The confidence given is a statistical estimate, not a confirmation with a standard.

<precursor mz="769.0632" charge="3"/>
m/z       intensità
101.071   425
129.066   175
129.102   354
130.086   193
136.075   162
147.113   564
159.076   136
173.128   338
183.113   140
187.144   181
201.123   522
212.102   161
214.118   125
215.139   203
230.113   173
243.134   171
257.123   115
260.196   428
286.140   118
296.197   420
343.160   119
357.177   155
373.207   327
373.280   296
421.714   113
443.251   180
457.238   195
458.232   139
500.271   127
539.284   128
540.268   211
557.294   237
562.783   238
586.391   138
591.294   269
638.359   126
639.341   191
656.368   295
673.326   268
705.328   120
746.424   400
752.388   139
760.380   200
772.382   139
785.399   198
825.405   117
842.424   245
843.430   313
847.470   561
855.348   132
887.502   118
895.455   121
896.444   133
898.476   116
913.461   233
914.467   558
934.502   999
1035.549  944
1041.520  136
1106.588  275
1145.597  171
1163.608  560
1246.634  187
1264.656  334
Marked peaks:
| m/z | ion |
|---|---|
| 147.113 | y1+ +K |
| 260.196 | y2+ +L |
| 373.280 | y3+ +I |
| 187.144 | y3++ |
| 586.391 | y5+ +NV |
| 746.424 | y6+ +C(cam) |
| 847.470 | y7+ +T |
| 934.502 | y8+ +S |
| 1035.549 | y9+ +T |
| 1106.588 | y10+ +A |
| 1163.608 | y11+ +G |
| 1264.656 | y12+ +T |
| 825.405 | y16++ |
| 201.123 | b2+ +VT |
| 443.251 | b4+ +IE |
| 557.294 | b5+ +N |
| 785.399 | b7+ +VE |
| 842.424 | b8+ +G |
| 913.461 | b9+ +A |
| 1041.520 | b10+ +Q |
| 129.102 | y1-H2O+ |
| 130.086 | y1-NH3+ |
| 1145.597 | y11-H2O+ |
| 1246.634 | y12-H2O+ |
| 183.113 | b2-H2O+ |
| 296.197 | b3-H2O+ |
| 539.284 | b5-H2O+ |
| 540.268 | b5-NH3+ |
| 895.455 | b9-H2O+ |
| 173.128 | a2+ |
| 129.066 | int(GA) |
| 159.076 | int(TG) |
| 212.102 | int(QT-H2O) |
| 214.118 | int(NV) |
| 215.139 | int(TI) |
| 230.113 | int(QT) |
| 243.134 | int(IE) |
| 257.123 | int(GAQ) |
| 286.140 | int(VEG) |
| 343.160 | int(ENV) |
| 357.177 | int(IEN) |
| 101.071 | immonium Q |
ID: VTIENVEGAQTGATSTC(cam)NVILK, probability 0.99
Molecular formula: C96H165N27O36S
Error: +2.0 ppm
Share of listed intensity explained: 73%
Backbone bonds with an ion: 18 of 21
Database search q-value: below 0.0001
Observed mass: 2304.168 Da
Stretches of unproven order: V1-T2, I3-E4, N18-V19
Looks chimeric with: VDSYGSM(ox)VPINNVAAVNTPDAR (3+, m/z 769.37): y4+ 458.232, y6+ 673.326, y8+ 843.430, b8+ 855.348, y9+ 914.467

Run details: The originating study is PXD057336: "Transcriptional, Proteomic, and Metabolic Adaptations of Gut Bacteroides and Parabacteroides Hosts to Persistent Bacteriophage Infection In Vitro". enzyme=trypsin. MS/MS on Orbitrap Exploris 480, fragmentation by HCD.